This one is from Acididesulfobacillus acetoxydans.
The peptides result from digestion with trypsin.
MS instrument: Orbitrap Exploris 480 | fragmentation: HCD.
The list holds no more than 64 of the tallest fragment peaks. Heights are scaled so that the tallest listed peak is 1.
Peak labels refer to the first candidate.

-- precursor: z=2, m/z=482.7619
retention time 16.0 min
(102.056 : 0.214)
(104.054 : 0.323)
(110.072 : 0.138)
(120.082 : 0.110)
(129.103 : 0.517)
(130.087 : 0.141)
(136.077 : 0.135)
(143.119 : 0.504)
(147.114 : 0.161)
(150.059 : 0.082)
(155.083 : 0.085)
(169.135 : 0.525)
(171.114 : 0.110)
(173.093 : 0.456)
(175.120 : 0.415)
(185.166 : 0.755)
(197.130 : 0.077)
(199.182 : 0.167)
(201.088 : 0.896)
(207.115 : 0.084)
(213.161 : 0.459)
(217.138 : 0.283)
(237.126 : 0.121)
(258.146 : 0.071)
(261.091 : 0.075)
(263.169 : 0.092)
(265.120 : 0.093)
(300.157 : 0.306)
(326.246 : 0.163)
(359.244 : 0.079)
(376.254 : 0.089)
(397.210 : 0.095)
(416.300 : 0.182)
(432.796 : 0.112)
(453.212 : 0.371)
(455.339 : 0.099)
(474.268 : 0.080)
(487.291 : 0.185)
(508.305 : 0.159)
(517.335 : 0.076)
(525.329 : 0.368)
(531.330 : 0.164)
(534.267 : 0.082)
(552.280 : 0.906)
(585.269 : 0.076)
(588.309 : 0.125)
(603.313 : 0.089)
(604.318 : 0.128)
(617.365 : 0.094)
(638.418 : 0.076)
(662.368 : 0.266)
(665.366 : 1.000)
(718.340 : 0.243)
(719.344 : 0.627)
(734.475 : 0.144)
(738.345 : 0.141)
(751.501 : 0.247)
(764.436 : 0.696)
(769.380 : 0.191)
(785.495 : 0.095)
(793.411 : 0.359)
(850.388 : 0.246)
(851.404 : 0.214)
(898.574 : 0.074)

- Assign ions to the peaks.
    102.056 imm E
  136.077 imm Y
  173.093 a2
  175.120 y1
  201.088 b2
  300.157 b3
  453.212 y3
  534.267 y4-18
  552.280 y4
  665.366 y5
  764.436 y6

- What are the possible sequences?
  AEVLVYDR (near certain)
Probable co-eluting peptide: LMDEDALR, charge 2, m/z 481.74; its peaks: y3 359.244, y4 474.268, y5 603.313, y6 718.340